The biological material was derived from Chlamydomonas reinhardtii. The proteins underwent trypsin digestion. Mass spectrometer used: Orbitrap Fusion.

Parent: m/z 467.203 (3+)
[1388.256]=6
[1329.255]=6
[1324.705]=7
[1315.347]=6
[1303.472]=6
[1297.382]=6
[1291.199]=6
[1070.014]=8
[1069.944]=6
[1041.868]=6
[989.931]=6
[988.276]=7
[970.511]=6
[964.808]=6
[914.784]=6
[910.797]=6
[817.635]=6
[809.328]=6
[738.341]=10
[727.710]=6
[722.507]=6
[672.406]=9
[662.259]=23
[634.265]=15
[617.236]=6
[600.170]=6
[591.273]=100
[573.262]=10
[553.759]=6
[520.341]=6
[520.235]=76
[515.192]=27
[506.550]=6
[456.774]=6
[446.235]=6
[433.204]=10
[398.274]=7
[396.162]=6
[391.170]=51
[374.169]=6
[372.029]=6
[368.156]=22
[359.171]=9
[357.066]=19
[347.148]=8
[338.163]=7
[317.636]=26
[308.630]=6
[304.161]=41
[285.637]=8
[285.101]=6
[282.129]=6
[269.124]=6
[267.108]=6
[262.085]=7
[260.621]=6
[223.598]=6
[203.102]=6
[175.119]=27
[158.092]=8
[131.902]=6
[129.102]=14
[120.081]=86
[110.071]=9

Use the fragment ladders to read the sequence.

The precursor appears at m/z 467.203 with charge 3+; its neutral mass is 1398.587 Da.

With water plus a proton (19.018) as the starting point, the y ladder from the C-terminus reads:
y1 175.119: +156.101 = R
y2 304.161: +129.042 = E
y3 433.204: +129.043 = E
y4 520.235: +87.031 = S
y5 591.273: +71.038 = A
y6 738.341: +147.068 = F
What is left from the last y ion to MH+: 661.25 = an unresolved gap

b ladder, starting at 1.007 for a proton, read from the N-terminus:
b? 368.156: +367.149 = an unresolved gap
b? 515.192: +147.036 = M(+15.99)
b? 662.259: +147.067 = F
b? 809.328: +147.069 = F

The steps fix <367.149>M[Oxidation]FFASEER, where a mass stands for residues that they leave open.

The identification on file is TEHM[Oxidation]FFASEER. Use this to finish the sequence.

The gap of 367.149 is TEH, calculated 367.149.
The whole peptide comes to 1398.587 Da, against 1398.587 measured.

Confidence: 99%
Fragment annotation:
110.071	imm(H)
120.081	imm(F)
158.092	y1-NH3
175.119	y1
203.102	a2
260.621	y4++
267.108	int(EH)
285.101	int(HM[Oxidation])
304.161	y2
368.156	b3
396.162	b6-H2O++
433.204	y3
515.192	b4
520.235	y4
573.262	y5-H2O
591.273	y5
634.265	a5
662.259	b5
738.341	y6
809.328	b6